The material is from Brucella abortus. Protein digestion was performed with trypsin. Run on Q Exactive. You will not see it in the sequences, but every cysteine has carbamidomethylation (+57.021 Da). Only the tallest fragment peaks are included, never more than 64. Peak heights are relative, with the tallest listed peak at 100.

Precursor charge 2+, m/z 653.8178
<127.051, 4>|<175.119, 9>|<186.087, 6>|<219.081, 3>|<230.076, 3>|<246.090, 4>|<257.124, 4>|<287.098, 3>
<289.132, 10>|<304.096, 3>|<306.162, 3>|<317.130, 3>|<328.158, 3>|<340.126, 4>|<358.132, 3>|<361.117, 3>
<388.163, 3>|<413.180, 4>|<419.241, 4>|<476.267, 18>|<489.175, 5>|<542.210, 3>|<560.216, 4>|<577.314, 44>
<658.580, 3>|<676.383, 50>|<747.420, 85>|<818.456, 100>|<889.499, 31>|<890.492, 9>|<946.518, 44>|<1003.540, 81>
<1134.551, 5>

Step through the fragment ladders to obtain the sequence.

The precursor, m/z 653.8178 with charge state 2+, has neutral mass 1305.621 Da.

y series (read from the C-terminus; start 19.018, water plus a proton):
y1 175.119: +156.101 = R
y2 306.162: +131.043 = M
y3 419.241: +113.079 = L/I
y4 476.267: +57.026 = G
y5 577.314: +101.047 = T
y6 676.383: +99.069 = V
y7 747.420: +71.037 = A
y8 818.456: +71.036 = A
y9 889.499: +71.043 = A
y10 946.518: +57.019 = G
y11 1003.540: +57.022 = G
From the last y ion to the intact peptide (MH+): 303.09 = an unread stretch

Start at 1.007 (a proton) and follow the b series from the N-terminus:
b(n) 304.096: +303.089 = an unread stretch
b(n) 361.117: +57.021 = G
b(n) 489.175: +128.058 = a gap that may be Q, or A + G (this step gives no order)
b(n) 560.216: +71.041 = A

From these steps alone: <303.089>GGAAAVTGLMR. L = Leu or Ile.

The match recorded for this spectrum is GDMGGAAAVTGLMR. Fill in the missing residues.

GDM weighs 303.089, for the gap of 303.089.
The whole peptide comes to 1305.617 Da, against 1305.621 measured.

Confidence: near certain
Ions assigned:
818.46,y8
747.42,y7
1003.54,y11
676.38,y6
946.52,y10
577.31,y5
889.50,y9
476.27,y4
289.13,y2-NH3
175.12,y1
186.09,GGA internal
489.18,b6
257.12,GGAA internal
419.24,y3
560.22,b7
246.09,MGG internal
317.13,MGGA internal
542.21,b7-H2O
306.16,y2
361.12,b4
304.10,b3